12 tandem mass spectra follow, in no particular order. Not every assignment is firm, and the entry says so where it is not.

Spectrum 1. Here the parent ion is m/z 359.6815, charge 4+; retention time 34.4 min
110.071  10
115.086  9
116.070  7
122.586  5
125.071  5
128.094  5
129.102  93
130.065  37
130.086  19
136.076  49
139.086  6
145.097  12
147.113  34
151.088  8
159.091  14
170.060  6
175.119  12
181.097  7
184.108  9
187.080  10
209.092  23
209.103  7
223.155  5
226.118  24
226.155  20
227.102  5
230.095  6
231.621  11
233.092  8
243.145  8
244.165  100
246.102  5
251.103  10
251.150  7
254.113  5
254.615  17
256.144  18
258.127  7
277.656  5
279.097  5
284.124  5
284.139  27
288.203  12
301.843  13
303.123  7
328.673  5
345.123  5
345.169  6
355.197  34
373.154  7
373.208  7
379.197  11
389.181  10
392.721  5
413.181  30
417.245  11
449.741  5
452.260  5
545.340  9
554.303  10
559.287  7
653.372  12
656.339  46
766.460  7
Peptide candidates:
1. MKN[Deamidated]YNKPWEPK, probability 85%
2. MKNYN[Deamidated]KPWEPK, probability 15%
These differ only in where the modification sits.
Modifications: deamidation on N3
Chemical formula: C66H98N16O18S
Taxon: Homo sapiens
Measured neutral mass: 1434.697 Da
Identified fragments, taking the likeliest candidate: {"122.586": "y2 2+", "129.102": "y1-H2O", "130.086": "y1-NH3", "136.076": "immonium Y", "147.113": "y1", "159.091": "immonium W", "226.155": "y2-H2O", "244.165": "y2", "328.673": "y5 2+", "355.197": "y3-H2O", "373.208": "y3", "392.721": "y6 2+", "413.181": "internal PWE", "449.741": "y7 2+", "559.287": "y4", "656.339": "y5"}

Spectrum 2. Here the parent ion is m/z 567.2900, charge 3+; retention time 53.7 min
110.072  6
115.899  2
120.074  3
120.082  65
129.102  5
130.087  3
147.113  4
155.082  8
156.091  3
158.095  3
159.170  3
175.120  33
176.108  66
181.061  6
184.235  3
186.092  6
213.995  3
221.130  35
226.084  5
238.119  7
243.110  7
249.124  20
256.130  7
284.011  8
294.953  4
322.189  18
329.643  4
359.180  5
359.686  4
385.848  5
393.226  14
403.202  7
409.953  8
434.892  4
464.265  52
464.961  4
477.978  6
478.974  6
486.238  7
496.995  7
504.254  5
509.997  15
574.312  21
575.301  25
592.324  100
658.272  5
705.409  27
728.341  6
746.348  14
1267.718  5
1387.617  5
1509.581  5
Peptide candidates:
1. FTPGTFTN[Deamidated]QIQAAFR, probability 60%
2. FTPGTFTNQ[Deamidated]IQAAFR, probability 35%
These differ only in where the modification sits.
Taxon: Homo sapiens
Measured neutral mass: 1698.848 Da
Identified fragments, taking the likeliest candidate: {"120.082": "immonium F", "155.082": "internal PG", "158.095": "y1-NH3", "175.120": "y1", "221.130": "a2", "238.119": "internal TPG-H2O", "249.124": "b2", "256.130": "internal TPG", "322.189": "y2", "393.226": "y3", "403.202": "b4", "464.265": "y4", "486.238": "b5-H2O", "504.254": "b5", "575.301": "y5-NH3", "592.324": "y5", "705.409": "y6"}

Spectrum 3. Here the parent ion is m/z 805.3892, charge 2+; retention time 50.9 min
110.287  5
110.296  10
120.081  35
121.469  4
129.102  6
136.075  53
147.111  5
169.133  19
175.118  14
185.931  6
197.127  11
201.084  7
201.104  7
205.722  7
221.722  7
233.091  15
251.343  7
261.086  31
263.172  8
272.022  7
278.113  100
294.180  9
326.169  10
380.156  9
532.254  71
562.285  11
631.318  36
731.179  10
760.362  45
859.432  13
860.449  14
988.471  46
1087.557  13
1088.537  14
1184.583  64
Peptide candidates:
1. YNFPVEVEVPMER picked at isotope +1, probability 90%
Modifications: none
Chemical formula: C73H109N17O22S
Taxon: Homo sapiens
Measured neutral mass: 1608.764 Da (M+1 peak)
Identified fragments: {"120.081": "immonium F", "136.075": "immonium Y", "169.133": "internal PV-CO", "175.118": "y1", "197.127": "internal PV", "261.086": "b2-NH3", "278.113": "b2", "326.169": "internal PVE", "532.254": "y4", "631.318": "y5", "760.362": "y6", "859.432": "y7", "988.471": "y8", "1087.557": "y9", "1184.583": "y10"}

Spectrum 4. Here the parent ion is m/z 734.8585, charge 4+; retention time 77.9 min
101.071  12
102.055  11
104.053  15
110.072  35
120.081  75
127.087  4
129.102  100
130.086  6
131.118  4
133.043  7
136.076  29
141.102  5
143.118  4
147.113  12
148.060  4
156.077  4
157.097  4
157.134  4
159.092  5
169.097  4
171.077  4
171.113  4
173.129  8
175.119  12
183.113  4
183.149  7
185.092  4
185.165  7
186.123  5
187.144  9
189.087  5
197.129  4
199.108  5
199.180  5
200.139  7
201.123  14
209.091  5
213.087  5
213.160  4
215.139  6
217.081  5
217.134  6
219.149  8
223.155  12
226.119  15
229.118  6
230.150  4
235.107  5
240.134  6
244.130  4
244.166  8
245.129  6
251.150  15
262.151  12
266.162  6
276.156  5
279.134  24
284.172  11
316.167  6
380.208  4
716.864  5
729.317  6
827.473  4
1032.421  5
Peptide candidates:
1. HIFSEDTSDFSGMSETKGVALSNVIHK, probability 60%
Measured neutral mass: 2935.405 Da
Identified fragments: {"102.055": "immonium E", "104.053": "immonium M", "110.072": "immonium H", "120.081": "immonium F", "129.102": "y1-H2O", "130.086": "y1-NH3", "147.113": "y1", "223.155": "a2", "251.150": "b2", "266.162": "y2-H2O", "284.172": "y2", "380.208": "b3-H2O", "729.317": "b6", "1032.421": "b9"}

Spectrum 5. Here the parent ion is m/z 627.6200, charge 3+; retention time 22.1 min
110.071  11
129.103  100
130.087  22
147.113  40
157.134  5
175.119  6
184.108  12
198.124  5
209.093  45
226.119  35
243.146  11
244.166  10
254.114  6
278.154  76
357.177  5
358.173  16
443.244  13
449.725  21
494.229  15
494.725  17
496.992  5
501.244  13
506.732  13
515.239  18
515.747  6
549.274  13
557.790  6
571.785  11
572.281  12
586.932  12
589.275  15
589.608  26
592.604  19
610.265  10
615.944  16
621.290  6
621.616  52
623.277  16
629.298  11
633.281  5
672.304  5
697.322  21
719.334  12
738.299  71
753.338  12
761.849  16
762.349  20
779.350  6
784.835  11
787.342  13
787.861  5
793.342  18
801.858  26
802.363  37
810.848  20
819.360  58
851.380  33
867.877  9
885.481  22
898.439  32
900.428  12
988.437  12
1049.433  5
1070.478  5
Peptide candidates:
1. NKDEKYNHIDESEMK picked at isotope +1, probability 90%
Modifications: none
Chemical formula: C78H122N22O30S
Taxon: Homo sapiens
Measured neutral mass: 1879.838 Da (M+1 peak)
Identified fragments: {"110.071": "immonium H", "129.103": "y1-H2O", "130.087": "y1-NH3", "147.113": "y1", "226.119": "b2-NH3", "243.146": "b2", "278.154": "y2", "358.173": "b3", "494.229": "y4", "494.725": "y8 2+", "506.732": "b8-NH3 2+", "515.239": "b8 2+", "571.785": "b9 2+", "589.275": "y14 3+", "589.608": "y14 3+ iso1", "621.290": "parent-H2O 3+", "621.616": "parent-NH3 3+", "623.277": "y5", "629.298": "b10 2+", "633.281": "y10 2+", "697.322": "y11 2+", "738.299": "y6", "753.338": "y12-NH3 2+", "761.849": "y12 2+", "762.349": "y12 2+ iso1", "793.342": "b13-NH3 2+", "801.858": "b13 2+", "802.363": "b13 2+ iso1", "810.848": "y13-NH3 2+", "819.360": "y13 2+", "851.380": "y7", "988.437": "y8"}

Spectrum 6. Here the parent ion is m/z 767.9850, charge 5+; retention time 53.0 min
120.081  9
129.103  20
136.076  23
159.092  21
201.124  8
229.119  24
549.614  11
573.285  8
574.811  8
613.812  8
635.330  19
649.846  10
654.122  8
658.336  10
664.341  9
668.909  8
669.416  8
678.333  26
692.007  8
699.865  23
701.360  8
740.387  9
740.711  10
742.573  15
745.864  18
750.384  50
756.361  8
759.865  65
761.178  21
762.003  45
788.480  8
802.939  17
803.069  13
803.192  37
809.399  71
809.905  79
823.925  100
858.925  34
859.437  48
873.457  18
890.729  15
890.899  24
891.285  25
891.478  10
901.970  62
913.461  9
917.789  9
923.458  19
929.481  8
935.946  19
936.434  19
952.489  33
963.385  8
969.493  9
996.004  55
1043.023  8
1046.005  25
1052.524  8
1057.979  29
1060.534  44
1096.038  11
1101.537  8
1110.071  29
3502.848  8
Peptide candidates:
1. DPSKIKWGDAGAEYVVESTGVFTTMEKAGAHLQGGAK, probability 90%
Modifications: none
Chemical formula: C169H263N45O55S
Taxon: Homo sapiens
Measured neutral mass: 3834.889 Da
Identified fragments: {"120.081": "immonium F", "129.103": "y1-H2O", "136.076": "immonium Y", "159.092": "immonium W", "201.124": "y2-NH3", "229.119": "internal VE", "549.614": "y16 3+", "574.811": "y12-H2O 2+", "613.812": "b12 2+", "635.330": "y19 3+", "664.341": "y20 3+", "678.333": "b13 2+", "699.865": "y14 2+", "740.387": "y22 3+", "750.384": "y15 2+", "759.865": "b14 2+", "809.399": "b15 2+", "809.905": "b15 2+ iso1", "823.925": "y16 2+", "858.925": "b16 2+", "873.457": "y17 2+", "901.970": "y18 2+", "913.461": "y27 3+", "923.458": "b17 2+", "952.489": "y19 2+", "996.004": "y20 2+", "1046.005": "b20 2+", "1060.534": "y21 2+", "1101.537": "y22-NH3 2+", "1110.071": "y22 2+"}

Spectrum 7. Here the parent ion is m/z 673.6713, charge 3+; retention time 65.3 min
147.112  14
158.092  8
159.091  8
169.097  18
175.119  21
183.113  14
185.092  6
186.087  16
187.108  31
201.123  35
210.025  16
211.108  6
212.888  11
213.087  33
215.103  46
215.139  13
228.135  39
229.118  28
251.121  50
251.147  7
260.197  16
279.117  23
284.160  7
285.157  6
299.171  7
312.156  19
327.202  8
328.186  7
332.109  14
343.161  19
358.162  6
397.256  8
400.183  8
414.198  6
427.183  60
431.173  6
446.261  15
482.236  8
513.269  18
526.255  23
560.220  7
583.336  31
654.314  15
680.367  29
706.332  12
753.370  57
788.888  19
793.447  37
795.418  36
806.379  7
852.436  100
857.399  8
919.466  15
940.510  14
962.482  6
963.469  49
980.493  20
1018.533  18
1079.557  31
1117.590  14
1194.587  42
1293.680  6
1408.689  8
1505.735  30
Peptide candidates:
1. VDINAPDVDVQGPDWHLK picked at isotope +1, probability 90%
Modifications: none
Chemical formula: C90H136N24O29
Taxon: Homo sapiens
Measured neutral mass: 2017.992 Da (M+1 peak)
Identified fragments: {"147.112": "y1", "158.092": "internal NA-CO", "159.091": "immonium W", "169.097": "internal AP", "185.092": "internal PD-CO", "186.087": "internal NA", "187.108": "a2", "201.123": "internal DI-CO", "213.087": "internal PD", "215.103": "b2", "228.135": "internal IN", "229.118": "internal DI", "260.197": "y2", "285.157": "internal VQG", "299.171": "internal INA", "312.156": "internal PDV", "328.186": "b3", "343.161": "internal DIN", "397.256": "y3", "400.183": "internal DVQG", "414.198": "internal DINA", "427.183": "internal PDVD", "482.236": "y8-NH3 2+", "513.269": "b5", "526.255": "internal PDVDV", "583.336": "y4", "654.314": "internal PDVDVQ", "753.370": "y13 2+", "788.888": "y14 2+", "795.418": "y6", "852.436": "y7", "962.482": "y8-H2O", "963.469": "y8-NH3", "980.493": "y8", "1079.557": "y9", "1194.587": "y10", "1408.689": "y12", "1505.735": "y13"}

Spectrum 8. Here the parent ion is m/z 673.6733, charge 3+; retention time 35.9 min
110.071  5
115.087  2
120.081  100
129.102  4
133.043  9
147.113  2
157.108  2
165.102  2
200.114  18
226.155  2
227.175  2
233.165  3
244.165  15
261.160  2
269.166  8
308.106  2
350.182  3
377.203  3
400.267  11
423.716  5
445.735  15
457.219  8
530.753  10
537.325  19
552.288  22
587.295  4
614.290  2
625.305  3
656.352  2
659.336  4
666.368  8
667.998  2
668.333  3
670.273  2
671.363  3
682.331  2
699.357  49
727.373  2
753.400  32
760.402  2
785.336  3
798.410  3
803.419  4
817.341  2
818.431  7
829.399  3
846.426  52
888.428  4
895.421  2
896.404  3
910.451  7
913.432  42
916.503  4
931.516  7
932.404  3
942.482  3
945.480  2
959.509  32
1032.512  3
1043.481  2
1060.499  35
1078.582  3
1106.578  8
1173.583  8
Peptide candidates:
1. [Carbamyl]-RPPSAFFLFC[Carbamidomethyl]SEHRPK, probability 99%
Modifications: carbamylation on the N-terminus and carbamidomethylation on C10
Chemical formula: C92H135N27O23S
Taxon: Homo sapiens
Measured neutral mass: 2017.998 Da
Identified fragments: {"110.071": "immonium H", "120.081": "immonium F", "129.102": "y1-H2O", "133.043": "immonium C(cam)", "147.113": "y1", "200.114": "b1", "226.155": "y2-H2O", "233.165": "internal FL-CO", "244.165": "y2", "261.160": "internal FL", "269.166": "y4 2+", "308.106": "internal FC[Carbamidomethyl]", "350.182": "b6 2+", "377.203": "y6 2+", "400.267": "y3", "423.716": "b7 2+", "457.219": "y7 2+", "530.753": "y8 2+", "537.325": "y4", "552.288": "b5", "587.295": "y9 2+", "666.368": "y5", "667.998": "parent-NH3 3+", "668.333": "parent-NH3 3+ iso1", "671.363": "a6", "682.331": "b6-NH3", "699.357": "b6", "753.400": "y6", "818.431": "a7", "829.399": "b7-NH3", "846.426": "b7", "888.428": "b14 2+", "895.421": "y7-H2O", "896.404": "y7-NH3", "910.451": "y15 2+", "913.432": "y7", "931.516": "a8", "942.482": "b8-NH3", "959.509": "b8", "1043.481": "y8-NH3", "1060.499": "y8", "1078.582": "a9", "1106.578": "b9", "1173.583": "y9"}

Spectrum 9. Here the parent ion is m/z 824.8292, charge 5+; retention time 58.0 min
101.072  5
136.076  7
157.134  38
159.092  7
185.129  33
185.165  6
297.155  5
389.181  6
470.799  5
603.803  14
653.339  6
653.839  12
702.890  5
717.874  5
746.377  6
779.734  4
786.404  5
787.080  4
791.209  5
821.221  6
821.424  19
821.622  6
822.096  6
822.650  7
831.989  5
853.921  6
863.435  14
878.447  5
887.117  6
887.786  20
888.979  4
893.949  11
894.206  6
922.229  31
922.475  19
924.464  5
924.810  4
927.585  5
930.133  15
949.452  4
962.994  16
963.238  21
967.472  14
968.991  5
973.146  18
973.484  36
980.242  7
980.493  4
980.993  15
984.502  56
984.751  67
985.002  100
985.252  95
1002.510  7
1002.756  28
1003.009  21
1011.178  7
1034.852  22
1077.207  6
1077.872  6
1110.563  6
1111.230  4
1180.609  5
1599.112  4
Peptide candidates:
1. LASYLDKVQALEEANNDLENKIQDWYDKKGPAAIQK picked at isotope +1, probability 80%
Measured neutral mass: 4119.110 Da (M+1 peak)
Identified fragments: {"101.072": "immonium Q", "136.076": "immonium Y", "157.134": "a2", "159.092": "immonium W", "185.129": "b2", "470.799": "y9 2+", "702.890": "y12 2+", "821.221": "parent-NH3 5+", "821.424": "parent-NH3 5+ iso1", "821.622": "parent-NH3 5+ iso2", "863.435": "y22 3+", "887.117": "y23 3+", "930.133": "y24 3+", "973.146": "y25 3+", "973.484": "y25 3+ iso1", "1077.207": "y28 3+", "1180.609": "y20 2+"}

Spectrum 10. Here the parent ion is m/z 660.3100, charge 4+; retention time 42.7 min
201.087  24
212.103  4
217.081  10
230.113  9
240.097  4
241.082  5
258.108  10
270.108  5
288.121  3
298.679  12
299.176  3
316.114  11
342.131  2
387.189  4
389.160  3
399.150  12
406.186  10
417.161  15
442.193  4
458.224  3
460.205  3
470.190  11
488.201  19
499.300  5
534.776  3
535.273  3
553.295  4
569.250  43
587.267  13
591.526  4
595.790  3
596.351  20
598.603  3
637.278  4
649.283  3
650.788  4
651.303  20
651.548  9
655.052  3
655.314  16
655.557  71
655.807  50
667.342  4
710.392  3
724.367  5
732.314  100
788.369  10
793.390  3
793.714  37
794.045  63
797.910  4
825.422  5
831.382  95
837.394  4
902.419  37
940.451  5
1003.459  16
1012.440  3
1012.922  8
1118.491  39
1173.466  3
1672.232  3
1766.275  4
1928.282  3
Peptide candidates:
1. NTVYLQMNSLRAEDTAVYYC[Carbamidomethyl]AR, probability 60%
2. NSLYLQMNSLRAEDTAVYYC[Carbamidomethyl]AR, probability 25%
More than one sequence is compatible with the scan.
Measured neutral mass: 2637.211 Da
Identified fragments, taking the likeliest candidate: {"201.087": "internal AE", "217.081": "internal DT", "270.108": "internal DTA-H2O", "288.121": "internal DTA", "316.114": "internal AED", "387.189": "internal DTAV", "389.160": "y3-NH3", "406.186": "y3", "417.161": "internal AEDT", "569.250": "y4", "650.788": "y11-H2O 2+", "655.807": "parent-H2O 4+", "732.314": "y5", "831.382": "y6", "902.419": "y7", "1003.459": "y8", "1118.491": "y9"}

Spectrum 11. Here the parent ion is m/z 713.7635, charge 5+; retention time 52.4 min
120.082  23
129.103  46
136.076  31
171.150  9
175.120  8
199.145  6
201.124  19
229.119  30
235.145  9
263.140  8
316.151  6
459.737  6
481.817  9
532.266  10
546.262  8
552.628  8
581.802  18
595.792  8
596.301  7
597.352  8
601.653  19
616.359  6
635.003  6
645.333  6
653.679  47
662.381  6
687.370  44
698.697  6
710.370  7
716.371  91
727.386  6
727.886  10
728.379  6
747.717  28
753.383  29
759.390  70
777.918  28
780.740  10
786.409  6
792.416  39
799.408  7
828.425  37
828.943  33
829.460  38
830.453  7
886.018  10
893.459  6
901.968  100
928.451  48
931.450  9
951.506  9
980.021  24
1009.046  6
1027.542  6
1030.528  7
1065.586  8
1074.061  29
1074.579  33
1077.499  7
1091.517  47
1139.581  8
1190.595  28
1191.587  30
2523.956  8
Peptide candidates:
1. IKWGDAGAEYVVESTGVFTTMEKAGAHLQGGAKR, probability 99%
Modifications: none
Chemical formula: C157H246N44O49S
Taxon: Homo sapiens
Measured neutral mass: 3563.781 Da
Identified fragments: {"120.082": "immonium F", "136.076": "immonium Y", "171.150": "internal VV-CO", "175.120": "y1", "199.145": "internal VV", "201.124": "internal VE-CO", "229.119": "internal VE", "235.145": "internal YV-CO", "263.140": "internal YV", "316.151": "internal VES", "546.262": "b10 2+", "552.628": "y16 3+", "595.792": "b11 2+", "597.352": "y12 2+", "601.653": "y17 3+", "616.359": "y6", "645.333": "b12 2+", "653.679": "y19 3+", "687.370": "y20 3+", "710.370": "parent-NH3 5+", "716.371": "y21 3+", "727.386": "y14 2+", "727.886": "y14 2+ iso1", "728.379": "b7", "759.390": "y22 3+", "777.918": "y15 2+", "792.416": "y23 3+", "799.408": "b8", "828.425": "y16 2+", "893.459": "y17-NH3 2+", "901.968": "y17 2+", "928.451": "b9", "951.506": "y18 2+", "980.021": "y19 2+", "1030.528": "y20 2+", "1065.586": "y11", "1074.061": "y21 2+", "1091.517": "b10", "1190.595": "b11"}

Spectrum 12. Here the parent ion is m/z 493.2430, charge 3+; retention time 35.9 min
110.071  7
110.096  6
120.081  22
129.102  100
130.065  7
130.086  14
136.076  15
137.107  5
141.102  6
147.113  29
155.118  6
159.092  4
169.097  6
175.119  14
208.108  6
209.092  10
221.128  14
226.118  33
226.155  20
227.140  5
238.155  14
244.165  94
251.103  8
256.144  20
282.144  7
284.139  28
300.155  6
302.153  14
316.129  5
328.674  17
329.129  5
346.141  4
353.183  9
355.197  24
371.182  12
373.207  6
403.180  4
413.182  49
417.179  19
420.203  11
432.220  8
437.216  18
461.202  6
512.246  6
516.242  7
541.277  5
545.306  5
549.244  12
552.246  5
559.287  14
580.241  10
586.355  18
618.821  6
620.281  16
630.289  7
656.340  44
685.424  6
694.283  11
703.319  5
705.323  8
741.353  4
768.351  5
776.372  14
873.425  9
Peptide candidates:
1. [Carbamyl]-MKNYNKPWEPK, probability 90%
Modifications: carbamylation on the N-terminus
Chemical formula: C67H100N18O18S
Taxon: Homo sapiens
Measured neutral mass: 1476.707 Da
Identified fragments: {"129.102": "y1-H2O", "130.086": "y1-NH3", "136.076": "immonium Y", "147.113": "y1", "159.092": "immonium W", "226.155": "y2-H2O", "227.140": "y2-NH3", "244.165": "y2", "328.674": "y5 2+", "355.197": "y3-H2O", "373.207": "y3", "413.182": "internal PWE", "541.277": "y4-H2O", "559.287": "y4", "656.340": "y5"}

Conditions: Species: Homo sapiens. Proteins were proteolysed with trypsin. Note that fragmentation was by HCD.